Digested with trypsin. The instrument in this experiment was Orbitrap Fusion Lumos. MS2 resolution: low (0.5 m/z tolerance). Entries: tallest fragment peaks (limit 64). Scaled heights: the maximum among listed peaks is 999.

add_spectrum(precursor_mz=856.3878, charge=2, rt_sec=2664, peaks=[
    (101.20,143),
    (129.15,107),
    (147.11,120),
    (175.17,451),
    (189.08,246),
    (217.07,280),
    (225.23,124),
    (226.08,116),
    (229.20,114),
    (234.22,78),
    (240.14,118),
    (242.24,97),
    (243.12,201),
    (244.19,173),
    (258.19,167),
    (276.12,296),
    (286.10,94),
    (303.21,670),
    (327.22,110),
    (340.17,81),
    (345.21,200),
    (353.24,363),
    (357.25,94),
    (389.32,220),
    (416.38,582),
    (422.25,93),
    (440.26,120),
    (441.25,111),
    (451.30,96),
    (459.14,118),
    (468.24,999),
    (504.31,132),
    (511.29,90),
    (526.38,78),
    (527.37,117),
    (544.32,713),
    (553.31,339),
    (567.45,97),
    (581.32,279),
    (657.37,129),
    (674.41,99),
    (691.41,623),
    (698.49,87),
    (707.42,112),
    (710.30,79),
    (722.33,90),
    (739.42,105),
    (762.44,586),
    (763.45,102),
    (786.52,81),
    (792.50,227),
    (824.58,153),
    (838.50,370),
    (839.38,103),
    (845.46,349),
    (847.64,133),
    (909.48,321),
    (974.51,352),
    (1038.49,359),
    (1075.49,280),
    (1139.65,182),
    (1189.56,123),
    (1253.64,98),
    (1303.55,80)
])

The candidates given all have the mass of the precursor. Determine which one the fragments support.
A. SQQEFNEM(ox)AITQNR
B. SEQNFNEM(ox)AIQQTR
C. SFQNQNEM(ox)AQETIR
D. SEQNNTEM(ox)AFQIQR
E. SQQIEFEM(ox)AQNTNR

D.

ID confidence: secure
Peak annotations: y1 175.17, a2 189.08, b2 217.07, y2-NH3 286.10, y2 303.21, b3-H2O 327.22, b3 345.21, y3 416.38, b4 459.14, y4-H2O 526.38, y4-NH3 527.37, y4 544.32, b6-NH3 657.37, y5-NH3 or b6 674.41, y5 691.41, y6 762.44, y6 13C 763.45, precursor-H2O++ 847.64, y7 909.48, y8 1038.49, y9 1139.65, y10 1253.64